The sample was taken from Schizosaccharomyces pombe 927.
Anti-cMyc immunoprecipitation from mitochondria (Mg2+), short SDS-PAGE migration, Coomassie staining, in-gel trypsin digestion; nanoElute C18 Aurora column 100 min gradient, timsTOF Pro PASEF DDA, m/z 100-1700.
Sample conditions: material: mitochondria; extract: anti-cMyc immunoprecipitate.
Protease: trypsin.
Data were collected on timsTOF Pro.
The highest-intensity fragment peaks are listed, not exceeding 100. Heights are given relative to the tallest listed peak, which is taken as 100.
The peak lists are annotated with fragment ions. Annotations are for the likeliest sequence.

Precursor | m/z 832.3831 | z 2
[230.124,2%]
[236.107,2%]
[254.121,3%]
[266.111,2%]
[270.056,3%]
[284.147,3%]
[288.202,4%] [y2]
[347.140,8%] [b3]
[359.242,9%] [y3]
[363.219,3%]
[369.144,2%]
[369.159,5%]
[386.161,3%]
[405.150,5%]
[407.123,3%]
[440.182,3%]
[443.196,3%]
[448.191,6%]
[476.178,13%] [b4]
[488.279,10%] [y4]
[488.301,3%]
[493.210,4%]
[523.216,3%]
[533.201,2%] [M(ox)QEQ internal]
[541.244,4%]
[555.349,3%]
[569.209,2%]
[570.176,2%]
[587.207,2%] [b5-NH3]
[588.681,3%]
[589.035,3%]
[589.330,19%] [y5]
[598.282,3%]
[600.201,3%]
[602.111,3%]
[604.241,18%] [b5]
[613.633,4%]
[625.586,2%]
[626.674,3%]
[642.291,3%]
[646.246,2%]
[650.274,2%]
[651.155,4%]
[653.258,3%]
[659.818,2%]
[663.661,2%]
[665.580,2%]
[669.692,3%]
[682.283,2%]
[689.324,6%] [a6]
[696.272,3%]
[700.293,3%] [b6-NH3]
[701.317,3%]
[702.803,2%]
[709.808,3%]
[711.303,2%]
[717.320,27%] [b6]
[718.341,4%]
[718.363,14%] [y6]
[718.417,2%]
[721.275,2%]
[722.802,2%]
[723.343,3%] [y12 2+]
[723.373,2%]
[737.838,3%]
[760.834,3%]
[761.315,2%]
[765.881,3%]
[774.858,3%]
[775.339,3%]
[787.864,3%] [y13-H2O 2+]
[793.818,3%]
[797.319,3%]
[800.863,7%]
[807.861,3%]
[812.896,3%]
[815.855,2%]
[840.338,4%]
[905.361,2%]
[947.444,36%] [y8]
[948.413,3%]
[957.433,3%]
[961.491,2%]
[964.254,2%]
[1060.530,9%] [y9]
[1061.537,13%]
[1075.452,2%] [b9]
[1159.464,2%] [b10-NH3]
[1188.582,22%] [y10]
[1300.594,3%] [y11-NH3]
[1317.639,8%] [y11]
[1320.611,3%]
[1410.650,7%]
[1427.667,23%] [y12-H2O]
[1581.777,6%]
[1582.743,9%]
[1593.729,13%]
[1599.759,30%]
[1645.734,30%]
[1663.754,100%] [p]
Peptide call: AM(ox)QEQLDNETEALR (0.99)
Modifications: oxidation on M2
Formula: C66H110N20O28S
Theoretical neutral mass: 1662.7519 Da
Precursor error: -0.2 ppm
Matched intensity: 53%
Bond coverage: 10 of 13
Source protein: Polyadenylate-binding protein 2 (pab2, O14327)
Location: 33-46
Observed mass: 1662.752 Da